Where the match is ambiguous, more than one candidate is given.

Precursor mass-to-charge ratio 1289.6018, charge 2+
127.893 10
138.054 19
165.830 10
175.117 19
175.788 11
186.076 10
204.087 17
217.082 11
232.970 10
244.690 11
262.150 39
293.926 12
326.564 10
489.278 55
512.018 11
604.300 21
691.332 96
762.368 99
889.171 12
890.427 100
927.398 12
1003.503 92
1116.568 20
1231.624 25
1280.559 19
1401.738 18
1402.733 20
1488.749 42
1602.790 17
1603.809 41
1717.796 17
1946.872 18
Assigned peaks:
- 175.117: y1
- 262.150: y2
- 489.278: y4
- 604.300: y5
- 691.332: y6
- 762.368: y7
- 890.427: y8
- 1003.503: y9
- 1231.624: y11
- 1401.738: y13
- 1488.749: y14
- 1602.790: y15
- 1717.796: y16
- 1946.872: y18
- 1280.559: precursor-NH3++
- 217.082: internal SE
- 1402.733: y13 M+1
Best match: LASETEDNDNSLGDILQASDNLSR picked at isotope +1
Probability correct: 0.90
Could also be: none
Molecular formula: C103H169N31O46
Calculated mass: 2576.1838 Da
Matched intensity: 77%
Cleavages seen: 14 of 23
Protein match: ADP-ribosylation factor-binding protein GGA3 (GGA3, Q9NZ52)
Measured neutral mass: 2577.189 Da (M+1 peak)
Residues the ladder does not order: L1-E6, D7-N8, L12-G13, D14-I15, N21-L22

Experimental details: Sample organism: Homo sapiens. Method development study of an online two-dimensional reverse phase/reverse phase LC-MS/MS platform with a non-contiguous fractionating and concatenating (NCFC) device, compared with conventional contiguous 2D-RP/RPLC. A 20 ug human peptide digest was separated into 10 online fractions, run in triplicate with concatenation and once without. Sample conditions: fraction: 02. Protease: trypsin. For these spectra the fragmentation method was HCD.